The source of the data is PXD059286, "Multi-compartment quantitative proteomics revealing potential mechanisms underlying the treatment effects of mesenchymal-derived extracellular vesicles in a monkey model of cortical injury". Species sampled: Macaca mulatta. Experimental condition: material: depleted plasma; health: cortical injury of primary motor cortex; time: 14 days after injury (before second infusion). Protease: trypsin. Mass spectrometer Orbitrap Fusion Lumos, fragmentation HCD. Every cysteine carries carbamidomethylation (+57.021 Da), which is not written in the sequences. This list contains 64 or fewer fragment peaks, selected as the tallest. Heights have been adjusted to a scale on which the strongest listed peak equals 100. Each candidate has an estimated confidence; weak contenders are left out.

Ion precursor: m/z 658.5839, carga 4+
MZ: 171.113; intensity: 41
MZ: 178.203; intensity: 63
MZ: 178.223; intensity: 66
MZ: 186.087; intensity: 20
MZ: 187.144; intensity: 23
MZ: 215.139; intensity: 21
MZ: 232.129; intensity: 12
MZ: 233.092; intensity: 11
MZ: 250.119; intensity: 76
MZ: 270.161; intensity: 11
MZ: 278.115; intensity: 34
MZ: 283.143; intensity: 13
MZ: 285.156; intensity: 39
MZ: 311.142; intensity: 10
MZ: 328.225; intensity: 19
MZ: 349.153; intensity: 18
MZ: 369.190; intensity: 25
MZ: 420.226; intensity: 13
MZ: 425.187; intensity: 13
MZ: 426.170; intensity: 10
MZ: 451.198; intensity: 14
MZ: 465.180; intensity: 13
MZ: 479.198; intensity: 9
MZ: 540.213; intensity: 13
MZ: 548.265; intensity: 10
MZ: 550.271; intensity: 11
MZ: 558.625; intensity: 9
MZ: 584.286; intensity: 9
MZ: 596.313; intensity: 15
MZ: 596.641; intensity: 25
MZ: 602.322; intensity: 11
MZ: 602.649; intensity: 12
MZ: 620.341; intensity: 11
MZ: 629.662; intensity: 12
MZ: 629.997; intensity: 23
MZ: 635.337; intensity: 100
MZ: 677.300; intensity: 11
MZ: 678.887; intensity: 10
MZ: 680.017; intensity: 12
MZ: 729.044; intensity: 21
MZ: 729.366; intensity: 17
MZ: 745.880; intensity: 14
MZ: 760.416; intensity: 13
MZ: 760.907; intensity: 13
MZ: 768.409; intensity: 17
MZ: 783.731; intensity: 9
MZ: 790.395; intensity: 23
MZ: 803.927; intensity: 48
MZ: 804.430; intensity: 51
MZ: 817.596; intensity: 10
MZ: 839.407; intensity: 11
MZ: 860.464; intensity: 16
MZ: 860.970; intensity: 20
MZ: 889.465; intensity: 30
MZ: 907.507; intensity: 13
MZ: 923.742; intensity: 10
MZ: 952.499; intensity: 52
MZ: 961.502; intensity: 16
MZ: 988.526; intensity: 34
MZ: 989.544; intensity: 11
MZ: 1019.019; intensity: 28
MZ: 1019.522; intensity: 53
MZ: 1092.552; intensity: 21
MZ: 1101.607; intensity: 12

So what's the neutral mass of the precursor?
The value is 2630.306 Da, the product of (m/z − 1.00728) and 4.

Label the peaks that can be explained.
171.113,b2
232.129,y2
285.156,b3
349.153,internal ANY
369.190,y3
426.170,internal YFD
465.180,internal FDW[Oxidation]
540.213,internal NYFD
584.286,y5
678.887,y12++
760.416,y13++
803.927,y14++
804.430,y14++ 13C
860.464,y15++
860.970,y15++ 13C
907.507,y8
952.499,y16-H2O++
961.502,y16++
1019.019,y17++
1019.522,y17++ 13C
1092.552,y18++

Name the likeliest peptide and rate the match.
VANYFDW[Oxidation]ISYHVGRPLISQHNV
Match confidence: probable

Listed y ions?
y2, y3, y5, y8, y12, y13, y14, y15, y16, y17 and y18.